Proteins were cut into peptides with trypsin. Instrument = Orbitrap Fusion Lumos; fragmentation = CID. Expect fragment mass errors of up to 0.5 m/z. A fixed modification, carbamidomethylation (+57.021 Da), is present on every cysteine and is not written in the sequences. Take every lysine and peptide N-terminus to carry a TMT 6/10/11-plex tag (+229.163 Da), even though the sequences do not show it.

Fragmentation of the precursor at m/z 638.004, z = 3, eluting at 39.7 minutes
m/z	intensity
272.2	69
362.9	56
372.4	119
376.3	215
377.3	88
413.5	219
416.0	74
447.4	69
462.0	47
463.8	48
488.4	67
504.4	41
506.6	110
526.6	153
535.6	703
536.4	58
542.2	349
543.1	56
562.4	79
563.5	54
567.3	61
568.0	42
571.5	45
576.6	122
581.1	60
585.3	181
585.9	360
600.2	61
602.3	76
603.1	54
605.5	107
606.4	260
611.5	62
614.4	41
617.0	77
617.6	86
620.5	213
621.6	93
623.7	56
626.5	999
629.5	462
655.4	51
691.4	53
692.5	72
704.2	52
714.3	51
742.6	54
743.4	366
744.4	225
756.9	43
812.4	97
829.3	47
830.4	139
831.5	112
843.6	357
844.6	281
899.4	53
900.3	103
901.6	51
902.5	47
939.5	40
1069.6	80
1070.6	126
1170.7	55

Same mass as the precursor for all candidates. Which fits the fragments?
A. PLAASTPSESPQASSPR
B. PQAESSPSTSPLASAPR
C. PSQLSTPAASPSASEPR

Answer: C (PSQLSTPAASPSASEPR). Matched ions (b and y): 5 for A, 11 for B and 16 for C.

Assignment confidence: 99%
Fragment ions: y_2 (272.2) | y_7²⁺ (372.4) | y_8²⁺ (416.0) | y_4 (488.4) | b_8²⁺ (506.6) | y_11²⁺ (535.6) | b_9²⁺ or b_3 (542.2) | b_10²⁺ (585.3) | y_12²⁺ (585.9) | y_13-H2O²⁺ (620.5) | y_13²⁺ (629.5) | b_4 (655.4) | b_5 (742.6) | y_7 (743.4) | y_7 M+1 (744.4) | y_8 (830.4) | b_6 (843.6) | y_11 (1069.6) | y_12 (1170.7)